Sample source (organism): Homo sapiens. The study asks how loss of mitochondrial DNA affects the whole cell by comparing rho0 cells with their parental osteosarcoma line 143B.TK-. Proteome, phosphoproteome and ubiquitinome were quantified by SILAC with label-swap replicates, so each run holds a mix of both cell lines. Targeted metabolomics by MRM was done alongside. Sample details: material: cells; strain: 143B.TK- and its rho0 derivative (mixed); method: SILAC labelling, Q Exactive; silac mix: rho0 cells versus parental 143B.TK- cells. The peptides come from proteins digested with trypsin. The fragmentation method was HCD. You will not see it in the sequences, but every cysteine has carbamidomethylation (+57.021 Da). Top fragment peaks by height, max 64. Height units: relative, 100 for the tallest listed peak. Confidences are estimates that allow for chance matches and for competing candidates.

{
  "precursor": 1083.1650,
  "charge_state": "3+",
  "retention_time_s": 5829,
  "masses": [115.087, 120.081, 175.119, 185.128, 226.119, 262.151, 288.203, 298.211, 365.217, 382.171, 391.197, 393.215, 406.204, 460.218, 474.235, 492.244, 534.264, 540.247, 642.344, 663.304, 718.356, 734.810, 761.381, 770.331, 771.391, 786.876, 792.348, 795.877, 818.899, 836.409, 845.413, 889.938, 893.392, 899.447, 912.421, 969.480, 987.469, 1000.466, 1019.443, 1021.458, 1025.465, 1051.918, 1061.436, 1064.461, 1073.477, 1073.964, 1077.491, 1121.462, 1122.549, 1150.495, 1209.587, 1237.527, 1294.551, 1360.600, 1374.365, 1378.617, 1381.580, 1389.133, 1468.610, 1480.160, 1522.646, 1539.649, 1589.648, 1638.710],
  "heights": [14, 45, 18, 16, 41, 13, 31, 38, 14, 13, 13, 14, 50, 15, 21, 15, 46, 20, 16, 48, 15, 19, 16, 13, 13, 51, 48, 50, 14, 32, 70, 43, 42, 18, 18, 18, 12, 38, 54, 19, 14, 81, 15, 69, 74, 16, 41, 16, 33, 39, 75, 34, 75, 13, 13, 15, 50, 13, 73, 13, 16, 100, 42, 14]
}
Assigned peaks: 1539.649 (y15+) | 1294.551 (y12+) | 1209.587 (b12+) | 1468.610 (y14+) | 845.413 (b17-H2O++) | 1019.443 (y20++) | 795.877 (b16-H2O++) | 406.204 (y4+) | 1381.580 (y13+) | 792.348 (y7+) | 663.304 (y6+) | 534.264 (y5+) | 120.081 (F immonium) | 889.938 (b18++) | 893.392 (y8+) | 226.119 (int PQ) | 1150.495 (y10+) | 1237.527 (y11+) | 1122.549 (b11+) | 474.235 (b5-H2O+) | 1021.458 (y9+) | 734.810 (y14++) | 912.421 (b9+) | 175.119 (y1+) | 492.244 (b5+) | 1638.710 (y16+) | 115.087 (a2+) | 391.197 (b4+) | 770.331 (y15++) | 262.151 (y2+)
Top hit: AAFTTPDHAPLSPQSSVASSGSEQTEEQGSSR selected as M+1 (highly likely, 90%)
PTMs: none
Calculated monoisotopic mass: 3245.4709 Da
From protein: Protein Smaug homolog 2 (SAMD4B, Q5PRF9)